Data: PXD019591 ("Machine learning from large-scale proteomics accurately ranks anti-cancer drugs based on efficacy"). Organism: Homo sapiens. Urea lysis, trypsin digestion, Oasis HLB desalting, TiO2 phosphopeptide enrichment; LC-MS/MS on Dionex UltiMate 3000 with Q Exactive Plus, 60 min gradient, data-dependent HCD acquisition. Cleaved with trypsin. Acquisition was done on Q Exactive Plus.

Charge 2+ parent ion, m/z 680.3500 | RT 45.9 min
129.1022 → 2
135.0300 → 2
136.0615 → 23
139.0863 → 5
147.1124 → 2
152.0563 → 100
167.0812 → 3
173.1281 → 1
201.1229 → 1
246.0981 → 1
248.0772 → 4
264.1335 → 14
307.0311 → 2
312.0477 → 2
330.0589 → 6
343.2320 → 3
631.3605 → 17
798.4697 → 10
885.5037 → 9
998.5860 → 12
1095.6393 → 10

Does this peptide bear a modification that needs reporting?
Yes. Modification(s): phosphorylation on S1.

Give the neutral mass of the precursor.
1358.685 Da, which is the difference m/z − 1.00728 multiplied by 2.

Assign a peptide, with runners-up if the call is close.
S[Phospho]PPLSPVGTTPVK, 99%

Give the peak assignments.
129.1022 [y1-H2O] | 147.1124 [y1] | 167.0812 [b2-H3PO4] | 264.1335 [b3-H3PO4] | 343.2320 [y3] | 631.3605 [p-H3PO4(2+)] | 798.4697 [y8] | 885.5037 [y9] | 998.5860 [y10] | 1095.6393 [y11]

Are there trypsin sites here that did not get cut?
It has none.

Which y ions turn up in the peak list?
y1, y3, y8, y9, y10 and y11.

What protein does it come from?
Ashwin (C2orf49, Q9BVC5), residues 189 to 201.